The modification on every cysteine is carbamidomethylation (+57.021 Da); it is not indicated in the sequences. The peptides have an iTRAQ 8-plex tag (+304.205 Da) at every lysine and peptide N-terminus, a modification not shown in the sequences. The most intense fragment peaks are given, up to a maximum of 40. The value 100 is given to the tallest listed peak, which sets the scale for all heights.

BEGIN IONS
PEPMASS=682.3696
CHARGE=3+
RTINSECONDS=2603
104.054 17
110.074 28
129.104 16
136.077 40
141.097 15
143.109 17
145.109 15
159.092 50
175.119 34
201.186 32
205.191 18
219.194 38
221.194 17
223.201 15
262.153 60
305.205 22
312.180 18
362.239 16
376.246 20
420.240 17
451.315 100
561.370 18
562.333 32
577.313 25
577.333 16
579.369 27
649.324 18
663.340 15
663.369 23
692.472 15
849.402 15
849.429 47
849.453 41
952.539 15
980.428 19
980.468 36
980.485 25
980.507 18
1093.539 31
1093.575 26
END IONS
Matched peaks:
104.054 imm(M)
159.092 imm(W)
451.315 y1
561.370 y2-H2O
579.369 y2
663.369 b3
692.472 y3
849.429 b4
952.539 y5
980.485 b5
1093.575 b6
Likeliest peptide: QETWMLMELQK [almost certain, 99%]
PTMs: only the fixed ones | Molecular formula: C77[13C]14H149N21[15N]2O25S2 | Mass error: -3.8 ppm | Intensity explained: 34% | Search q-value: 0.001 | From protein: SH3 domain-containing protein (DSP, A0ABI7XPD1) | Position in protein: 673-683 | Order not shown by the fragments: Q1-T3, M7-E8

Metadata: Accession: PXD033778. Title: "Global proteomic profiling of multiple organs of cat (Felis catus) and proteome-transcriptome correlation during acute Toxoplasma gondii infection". The sample was obtained from Felis catus. The protein sample was treated with trypsin for digestion. Spectra from TripleTOF 5600.